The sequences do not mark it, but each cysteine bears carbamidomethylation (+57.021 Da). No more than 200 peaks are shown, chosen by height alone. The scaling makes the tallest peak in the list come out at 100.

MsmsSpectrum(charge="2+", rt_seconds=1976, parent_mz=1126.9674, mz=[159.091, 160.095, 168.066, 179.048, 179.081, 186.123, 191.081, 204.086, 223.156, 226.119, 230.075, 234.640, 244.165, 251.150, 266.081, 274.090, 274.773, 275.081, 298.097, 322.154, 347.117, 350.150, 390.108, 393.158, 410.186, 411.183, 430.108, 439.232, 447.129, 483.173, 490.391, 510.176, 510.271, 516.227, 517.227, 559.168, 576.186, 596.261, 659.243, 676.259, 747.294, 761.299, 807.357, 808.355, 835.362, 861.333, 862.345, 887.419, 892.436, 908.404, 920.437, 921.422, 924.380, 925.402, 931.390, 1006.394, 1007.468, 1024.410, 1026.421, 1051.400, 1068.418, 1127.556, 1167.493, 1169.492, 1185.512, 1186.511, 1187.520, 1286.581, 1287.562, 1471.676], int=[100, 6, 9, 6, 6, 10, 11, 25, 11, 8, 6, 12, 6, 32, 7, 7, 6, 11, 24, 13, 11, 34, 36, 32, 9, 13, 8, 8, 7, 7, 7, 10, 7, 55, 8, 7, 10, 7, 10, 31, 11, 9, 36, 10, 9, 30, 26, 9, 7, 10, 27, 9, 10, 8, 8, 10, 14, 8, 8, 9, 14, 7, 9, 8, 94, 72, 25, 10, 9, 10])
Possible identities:
  (+43.01)-YWCNDGKTPGAVNACHLSC, 99%
Chemical formula: C93H137N29O31S3 | Theoretical neutral mass: 2251.9197 Da | Precursor error: +0.2 ppm | Bonds covered: 10 of 18 | Protein: Lysozyme C (LYZ, P61626) | Protein positions: 81-99 | Precursor neutral mass: 2251.920 Da
Assignments:
| m/z | ion |
|---|---|
| 159.09 | W immonium |
| 160.10 | W immonium 13C |
| 179.05 | y1 |
| 179.08 | a1 |
| 186.12 | internal-GK |
| 223.16 | internal-HL-CO |
| 226.12 | internal-PGA |
| 251.15 | internal-HL |
| 266.08 | y2 |
| 275.08 | internal-CN |
| 298.10 | internal-CH |
| 347.12 | internal-WC |
| 390.11 | internal-CND |
| 393.16 | b2 |
| 411.18 | internal-CHL |
| 439.23 | internal-PGAVN |
| 447.13 | internal-CNDG |
| 510.27 | internal-PGAVNA |
| 516.23 | y4 |
| 517.23 | y4 13C |
| 576.19 | internal-WCND |
| 676.26 | y5 |
| 747.29 | y6 |
| 861.33 | y7 |
| 1051.40 | b8-NH3 |
| 1068.42 | b8 |
| 1167.49 | y11-H2O |
| 1185.51 | y11 |
| 1186.51 | y11 13C |
| 1187.52 | y11 13C2 |
| 1286.58 | y12 |
| 1471.68 | y14 |

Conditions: Source organism: Homo sapiens. The fragmentation method was HCD.